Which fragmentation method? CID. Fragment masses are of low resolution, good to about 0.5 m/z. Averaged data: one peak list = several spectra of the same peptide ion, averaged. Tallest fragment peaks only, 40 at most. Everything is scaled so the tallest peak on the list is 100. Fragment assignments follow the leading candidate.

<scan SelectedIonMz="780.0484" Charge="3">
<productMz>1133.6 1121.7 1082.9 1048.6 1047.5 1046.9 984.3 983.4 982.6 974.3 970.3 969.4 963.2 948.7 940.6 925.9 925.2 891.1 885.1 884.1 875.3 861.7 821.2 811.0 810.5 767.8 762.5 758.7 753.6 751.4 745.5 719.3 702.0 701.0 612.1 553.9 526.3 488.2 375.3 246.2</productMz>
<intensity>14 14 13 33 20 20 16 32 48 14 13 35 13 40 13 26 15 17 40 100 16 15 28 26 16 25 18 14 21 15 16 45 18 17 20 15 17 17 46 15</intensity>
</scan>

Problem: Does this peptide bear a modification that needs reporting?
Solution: Yes, this peptide has oxidation on M15.

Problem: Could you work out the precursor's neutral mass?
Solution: 2337.123 Da, which is the difference m/z − 1.00728 multiplied by 3.

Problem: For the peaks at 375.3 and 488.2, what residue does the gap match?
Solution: Delta = 112.9; match: leucine or isoleucine (L/I) (residue mass 113.1).

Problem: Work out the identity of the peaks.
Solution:
- 246.2: y2
- 375.3: y3
- 488.2: y4
- 612.1: y11++
- 719.3: b6
- 810.5: y15++
- 821.2: y7
- 884.1: y16++
- 925.9: b17++
- 948.7: y17++
- 982.6: b18++
- 1046.9: b19++
- 1048.6: y19++
- 1082.9: b20++

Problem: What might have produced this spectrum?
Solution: EIEAEFPVSITGMLM[Oxidation]DAIEAR
Reliability: highly likely
Other candidates: EIEAEFPVSITGM[Oxidation]LMDAIEAR - less likely

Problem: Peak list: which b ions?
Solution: b6, b17, b18, b19 and b20.

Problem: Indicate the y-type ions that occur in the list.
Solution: y2, y3, y4, y7, y11, y15, y16, y17 and y19.

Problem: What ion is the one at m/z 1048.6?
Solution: m/z 1048.6 = y19++; the last 19 residues (EAEFPVSITGMLMDAIEAR), charge 2+.

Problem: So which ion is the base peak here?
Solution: The peak at m/z 884.1 is the ion y16++, which here means the last 16 residues (FPVSITGMLMDAIEAR), charge 2+.